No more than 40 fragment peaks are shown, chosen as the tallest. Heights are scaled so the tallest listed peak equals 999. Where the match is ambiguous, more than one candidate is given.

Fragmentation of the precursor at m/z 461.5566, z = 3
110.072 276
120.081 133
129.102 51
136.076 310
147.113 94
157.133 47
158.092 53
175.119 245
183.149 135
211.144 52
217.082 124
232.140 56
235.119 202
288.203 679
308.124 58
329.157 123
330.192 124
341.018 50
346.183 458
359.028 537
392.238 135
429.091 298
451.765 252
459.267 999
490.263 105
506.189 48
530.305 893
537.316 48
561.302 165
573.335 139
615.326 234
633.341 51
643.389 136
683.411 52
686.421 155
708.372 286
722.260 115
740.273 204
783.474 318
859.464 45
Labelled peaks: y1 at 175.119, y2 at 232.140, y3 at 346.183, y4 at 459.267, y5 at 530.305, y6 at 643.389, y8 at 859.464, b3 at 308.124, b7 at 740.273, y1-NH3 at 158.092, y3-NH3 at 329.157, b5-H2O at 506.189, b7-H2O at 722.260, int SE at 217.082, Y immonium at 136.076
Potential peptides:
#1 SGYSETDLALNGR | 0.99
Mods: none | Molecular formula: C57H91N17O23 | Theoretical neutral mass: 1381.6474 Da | Matched intensity: 46% | Bonds covered: 8 of 12 | Observed mass: 1381.648 Da | Order not shown by the fragments: S1-Y3, S4-E5, T6-D7

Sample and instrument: The sample originates from Homo sapiens. Peptide fragmentation: HCD.